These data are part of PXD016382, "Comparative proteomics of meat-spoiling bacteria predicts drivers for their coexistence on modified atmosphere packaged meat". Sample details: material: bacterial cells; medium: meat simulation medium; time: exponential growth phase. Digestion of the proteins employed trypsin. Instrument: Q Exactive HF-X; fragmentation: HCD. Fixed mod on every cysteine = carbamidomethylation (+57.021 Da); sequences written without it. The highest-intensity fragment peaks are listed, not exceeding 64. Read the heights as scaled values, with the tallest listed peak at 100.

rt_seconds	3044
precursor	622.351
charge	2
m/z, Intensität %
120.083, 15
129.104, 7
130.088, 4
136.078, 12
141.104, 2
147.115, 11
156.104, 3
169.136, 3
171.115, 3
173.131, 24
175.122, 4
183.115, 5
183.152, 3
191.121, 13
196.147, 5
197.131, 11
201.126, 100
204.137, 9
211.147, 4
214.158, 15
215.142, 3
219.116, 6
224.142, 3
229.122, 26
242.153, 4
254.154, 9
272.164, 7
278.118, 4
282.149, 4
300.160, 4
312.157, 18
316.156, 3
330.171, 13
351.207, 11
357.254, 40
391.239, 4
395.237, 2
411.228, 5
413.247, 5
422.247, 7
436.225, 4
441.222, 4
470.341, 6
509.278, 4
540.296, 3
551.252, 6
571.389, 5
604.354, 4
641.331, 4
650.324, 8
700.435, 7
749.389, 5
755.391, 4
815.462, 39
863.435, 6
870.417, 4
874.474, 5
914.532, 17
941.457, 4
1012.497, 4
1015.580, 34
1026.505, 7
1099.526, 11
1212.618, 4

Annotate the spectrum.
y1 +K 147.115
y3 +PI 357.254
y4 +L 470.341
y5 +T 571.389
y6 +E 700.435
y7 +D 815.462
y8 +V 914.532
y9 +T 1015.580
b2 +DI 229.122
b3 +T 330.171
y1-H2O 129.104
y1-NH3 130.088
b3-H2O 312.157
b4-H2O 411.228
a2 201.126
int. LP-CO 183.152
int. IT-H2O 197.131
int. LP 211.147
int. IT 215.142
int. TVD 316.156

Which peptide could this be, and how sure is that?
DITVDETLPIK
Estimated confidence: very strong
Looks chimeric with: QLPTTLISAADNTVEHR (3+, m/z 622.67): y1 175.122, b2 242.153, y4 540.296, y6 755.391, y7 870.417, y8 941.457, y9 1012.497, y10 1099.526, y11 1212.618